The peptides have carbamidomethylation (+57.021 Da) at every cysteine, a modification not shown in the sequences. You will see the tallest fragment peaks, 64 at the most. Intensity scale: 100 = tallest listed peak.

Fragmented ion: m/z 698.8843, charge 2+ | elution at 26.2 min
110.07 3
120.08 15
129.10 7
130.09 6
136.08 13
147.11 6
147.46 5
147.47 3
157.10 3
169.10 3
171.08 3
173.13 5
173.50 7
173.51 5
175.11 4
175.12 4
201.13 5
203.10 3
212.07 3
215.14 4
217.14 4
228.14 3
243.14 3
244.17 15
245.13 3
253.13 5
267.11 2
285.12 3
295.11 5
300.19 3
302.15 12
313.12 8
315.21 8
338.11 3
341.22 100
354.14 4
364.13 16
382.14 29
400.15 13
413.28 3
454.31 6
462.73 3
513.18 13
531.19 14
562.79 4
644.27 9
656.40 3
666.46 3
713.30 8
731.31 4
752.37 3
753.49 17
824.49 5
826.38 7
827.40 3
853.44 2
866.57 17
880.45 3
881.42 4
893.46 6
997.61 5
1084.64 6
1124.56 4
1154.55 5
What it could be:
- GN[Ammonia-loss]GTSMISLVIPPK	0.70
Interpreted peaks:
y1 +K	147.11
y2 +P	244.17
y3 +P	341.22
y4 +I	454.31
y6 +LV	666.46
y7 +S	753.49
y8 +I	866.57
y9 +M	997.61
y10 +S	1084.64
b3 +GN[Ammonia-loss]G	212.07
b4 +T	313.12
b5 +S	400.15
b6 +M	531.19
b7 +I	644.27
b8 +S	731.31
y1-H2O	129.10
y1-NH3	130.09
b4-H2O	295.11
b5-H2O	382.14
b6-H2O	513.18
b8-H2O	713.30
b9-H2O	826.38
a4	285.12
int(IS-CO)	173.13
int(IS)	201.13
int(MI)	245.13
int(SLV)	300.19
int(ISLV)	413.28

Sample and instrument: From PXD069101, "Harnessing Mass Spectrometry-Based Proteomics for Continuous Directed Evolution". Sample from Saccharomyces cerevisiae. Experimental condition: method: nano C18 LC, Orbitrap Fusion DDA, label-free. Proteolysis: trypsin. Fragmentation used: HCD.